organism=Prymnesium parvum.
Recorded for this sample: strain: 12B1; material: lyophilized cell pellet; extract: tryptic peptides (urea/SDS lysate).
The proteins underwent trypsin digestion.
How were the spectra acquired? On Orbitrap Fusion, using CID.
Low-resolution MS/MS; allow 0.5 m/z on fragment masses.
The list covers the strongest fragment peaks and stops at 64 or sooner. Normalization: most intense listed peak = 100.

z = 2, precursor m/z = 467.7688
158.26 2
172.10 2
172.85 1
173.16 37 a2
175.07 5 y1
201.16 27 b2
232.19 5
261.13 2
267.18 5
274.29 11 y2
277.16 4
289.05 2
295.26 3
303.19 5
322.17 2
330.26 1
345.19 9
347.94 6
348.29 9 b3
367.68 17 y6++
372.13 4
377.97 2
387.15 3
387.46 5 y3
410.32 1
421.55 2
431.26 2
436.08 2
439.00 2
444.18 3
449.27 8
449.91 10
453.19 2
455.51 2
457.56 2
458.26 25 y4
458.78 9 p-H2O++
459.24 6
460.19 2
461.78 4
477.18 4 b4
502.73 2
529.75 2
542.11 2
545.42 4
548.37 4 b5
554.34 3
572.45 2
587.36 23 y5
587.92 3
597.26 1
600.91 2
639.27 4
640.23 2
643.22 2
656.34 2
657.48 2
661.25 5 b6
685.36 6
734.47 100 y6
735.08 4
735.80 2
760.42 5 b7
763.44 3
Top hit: SLFEALVR [secure]
PTMs: none; Calculated mass: 933.5284 Da; Precursor error: -5.7 ppm; Explained intensity: 65%; Backbone bonds with an ion: 6 of 7; Source protein: HRDC domain-containing protein (AB1Y20_011171, A0AB34IPR7); Protein positions: 15-22; Protein's organism: Prymnesium parvum; Observed mass: 933.523 Da